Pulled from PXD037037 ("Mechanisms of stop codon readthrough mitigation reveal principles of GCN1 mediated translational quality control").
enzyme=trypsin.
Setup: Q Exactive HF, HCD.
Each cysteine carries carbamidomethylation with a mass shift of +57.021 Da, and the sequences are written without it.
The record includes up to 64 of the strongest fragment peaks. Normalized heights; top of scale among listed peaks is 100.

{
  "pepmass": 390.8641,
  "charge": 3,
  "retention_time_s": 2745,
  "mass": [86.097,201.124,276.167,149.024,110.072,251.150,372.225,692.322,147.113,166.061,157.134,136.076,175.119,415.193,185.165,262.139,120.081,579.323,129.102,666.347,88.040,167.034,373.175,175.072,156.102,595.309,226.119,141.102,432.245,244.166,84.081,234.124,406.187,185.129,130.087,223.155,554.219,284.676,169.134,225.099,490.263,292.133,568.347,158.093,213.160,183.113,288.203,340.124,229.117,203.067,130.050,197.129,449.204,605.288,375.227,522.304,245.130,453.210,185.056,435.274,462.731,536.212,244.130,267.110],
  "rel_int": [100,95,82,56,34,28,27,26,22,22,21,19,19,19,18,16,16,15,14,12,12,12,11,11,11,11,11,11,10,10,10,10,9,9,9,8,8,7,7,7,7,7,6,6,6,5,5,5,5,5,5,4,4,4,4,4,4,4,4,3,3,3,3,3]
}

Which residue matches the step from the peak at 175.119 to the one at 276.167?
Taking the difference yields 101.048, in agreement with threonine (T), residue mass 101.048.

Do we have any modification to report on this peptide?
The answer is no.

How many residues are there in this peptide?
Residue count: 10.

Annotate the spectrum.
175.12 y1, 276.17 y2, 490.26 y4, 605.29 y5, 692.32 y6, 415.19 y7²⁺, 229.12 b2, 158.09 y1-NH3, 406.19 y7-H2O²⁺, 462.73 y8-H2O²⁺, 88.04 a1, 201.12 a2, 175.07 internal SD-CO, 185.06 internal SD-H2O, 203.07 internal SD, 223.16 internal IH-CO, 225.10 internal HS, 251.15 internal IH, 340.12 internal HSD, 453.21 internal IHSD, 86.10 L/I immonium, 110.07 H immonium

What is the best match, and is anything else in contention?
* DIIHSDVDTR: very high